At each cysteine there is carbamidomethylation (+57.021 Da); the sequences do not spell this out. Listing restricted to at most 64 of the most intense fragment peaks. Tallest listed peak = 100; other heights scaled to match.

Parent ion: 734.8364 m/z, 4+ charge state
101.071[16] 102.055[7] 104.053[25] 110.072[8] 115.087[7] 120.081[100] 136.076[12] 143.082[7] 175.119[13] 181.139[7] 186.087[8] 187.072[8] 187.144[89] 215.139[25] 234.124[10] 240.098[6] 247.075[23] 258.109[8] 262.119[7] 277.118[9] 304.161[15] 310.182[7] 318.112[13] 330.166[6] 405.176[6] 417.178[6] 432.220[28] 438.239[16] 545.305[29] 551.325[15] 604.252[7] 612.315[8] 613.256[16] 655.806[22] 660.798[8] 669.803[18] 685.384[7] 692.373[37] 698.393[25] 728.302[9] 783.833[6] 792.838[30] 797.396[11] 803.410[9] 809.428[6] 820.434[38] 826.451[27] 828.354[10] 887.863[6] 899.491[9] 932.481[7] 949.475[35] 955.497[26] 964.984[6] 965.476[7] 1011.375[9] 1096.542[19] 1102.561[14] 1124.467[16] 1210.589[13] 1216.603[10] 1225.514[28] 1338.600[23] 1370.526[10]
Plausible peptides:
* TLDCTHPVEDGIMDAANFEQFLQER (firm)
Modified residues: only the fixed ones
Formula: C125H190N34O44S2
Calculated monoisotopic mass: 2935.3117 Da
Matched intensity: 74%
Bonds covered: 16 of 24
Annotated peaks: 120.081 -> imm(F) | 187.144 -> a2 | 820.434 -> y6 | 692.373 -> y5 | 949.475 -> y7 | 792.838 -> b14++ | 545.305 -> y4 | 1225.514 -> b11 | 432.220 -> y3 | 104.053 -> imm(M) | 215.139 -> b2 | 247.075 -> internal MD | 1338.600 -> b12 | 1096.542 -> y8 | 669.803 -> b12++ | 613.256 -> b11++ | 101.071 -> imm(Q) | 304.161 -> y2 | 318.112 -> internal MDA | 1210.589 -> y9 | 175.119 -> y1 | 234.124 -> internal NF-CO | 828.354 -> b15++ | 728.302 -> b6 | 803.410 -> y6-NH3 | 277.118 -> internal FE | 186.087 -> internal AN | 258.109 -> internal EQ | 187.072 -> internal DA | 110.072 -> imm(H) | 660.798 -> b12-H2O++ | 262.119 -> internal NF | 143.082 -> internal AA | 115.087 -> internal AA-CO | 604.252 -> b11-H2O++ | 102.055 -> imm(E) | 240.098 -> internal EQ-H2O | 405.176 -> internal FEQ | 330.166 -> b3 | 417.178 -> internal DGIM | 783.833 -> b14-H2O++

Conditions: organism=Homo sapiens. Sample details: extract: whole proteome; method: triplex SILAC (light/medium/heavy), basic reversed-phase fractionation, Q Exactive; silac mix: light DMSO, medium lenalidomide 1 uM, heavy lenalidomide 10 uM; fraction: 04. Method used for fragmentation: HCD.